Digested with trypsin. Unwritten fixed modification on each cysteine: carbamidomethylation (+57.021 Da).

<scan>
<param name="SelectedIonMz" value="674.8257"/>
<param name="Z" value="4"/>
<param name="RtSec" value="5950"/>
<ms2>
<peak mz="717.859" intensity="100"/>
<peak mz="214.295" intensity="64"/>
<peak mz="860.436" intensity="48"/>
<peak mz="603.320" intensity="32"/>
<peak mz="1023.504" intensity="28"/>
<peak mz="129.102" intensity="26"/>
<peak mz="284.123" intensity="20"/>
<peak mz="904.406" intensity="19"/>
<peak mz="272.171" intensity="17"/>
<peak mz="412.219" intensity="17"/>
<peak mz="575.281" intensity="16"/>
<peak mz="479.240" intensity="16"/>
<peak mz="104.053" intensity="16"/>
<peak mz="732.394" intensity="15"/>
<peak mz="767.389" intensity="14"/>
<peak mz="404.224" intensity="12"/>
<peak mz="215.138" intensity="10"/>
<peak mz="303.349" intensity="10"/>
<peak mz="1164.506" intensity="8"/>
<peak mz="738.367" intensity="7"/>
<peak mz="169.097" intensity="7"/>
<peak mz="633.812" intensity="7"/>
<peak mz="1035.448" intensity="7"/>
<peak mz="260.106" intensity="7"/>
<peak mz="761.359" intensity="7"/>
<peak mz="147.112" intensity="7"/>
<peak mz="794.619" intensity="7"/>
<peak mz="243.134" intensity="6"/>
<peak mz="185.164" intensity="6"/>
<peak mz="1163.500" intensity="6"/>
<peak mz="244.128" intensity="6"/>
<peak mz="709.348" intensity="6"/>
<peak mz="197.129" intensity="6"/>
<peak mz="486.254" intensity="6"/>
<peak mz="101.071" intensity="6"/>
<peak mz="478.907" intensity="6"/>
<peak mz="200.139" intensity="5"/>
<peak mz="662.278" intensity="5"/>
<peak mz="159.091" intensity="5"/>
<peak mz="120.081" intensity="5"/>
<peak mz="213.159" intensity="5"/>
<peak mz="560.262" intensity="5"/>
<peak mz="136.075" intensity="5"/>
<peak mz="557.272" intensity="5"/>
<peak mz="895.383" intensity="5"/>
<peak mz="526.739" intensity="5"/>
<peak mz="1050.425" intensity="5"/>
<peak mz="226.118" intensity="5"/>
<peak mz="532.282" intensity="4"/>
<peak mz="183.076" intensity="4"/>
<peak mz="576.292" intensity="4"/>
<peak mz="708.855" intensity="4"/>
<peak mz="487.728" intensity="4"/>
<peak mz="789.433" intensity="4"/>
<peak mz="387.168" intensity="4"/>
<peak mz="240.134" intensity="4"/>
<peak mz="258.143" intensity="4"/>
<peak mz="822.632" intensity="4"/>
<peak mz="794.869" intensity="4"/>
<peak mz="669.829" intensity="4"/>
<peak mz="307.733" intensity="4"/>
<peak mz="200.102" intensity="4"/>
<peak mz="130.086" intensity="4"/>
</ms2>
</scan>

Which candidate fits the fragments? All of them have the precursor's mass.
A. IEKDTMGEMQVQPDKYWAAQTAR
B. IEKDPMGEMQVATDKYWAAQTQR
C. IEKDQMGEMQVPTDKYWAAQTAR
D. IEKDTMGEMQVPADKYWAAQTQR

IEKDTMGEMQVPADKYWAAQTQR, listed as D. The number of matched b and y ions is 8 for A, 9 for B, 2 for C and 14 for D.

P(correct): 99%
Peak assignments: 717.859 y12²⁺ | 860.436 y7 | 603.320 y5 | 1023.504 y8 | 284.123 PAD internal | 904.406 b8 | 412.219 PADK internal | 575.281 PADKY internal | 104.053 imm M | 767.389 y13²⁺ | 404.224 y3 | 215.138 a2 | 1164.506 b10 isotope | 169.097 PA internal | 633.812 y10²⁺ | 1035.448 b9 | 260.106 MQ internal | 761.359 PADKYW internal | 243.134 b2 | 1163.500 b10 | 244.128 KD internal | 709.348 y12-NH3²⁺ | 197.129 VP internal | 486.254 b4 | 101.071 imm Q | 478.907 y12³⁺ | 159.091 imm W | 136.075 imm Y | 532.282 y4 | 708.855 y12-H2O²⁺ | 240.134 EK-H2O internal | 258.143 EK internal | 200.102 AQ internal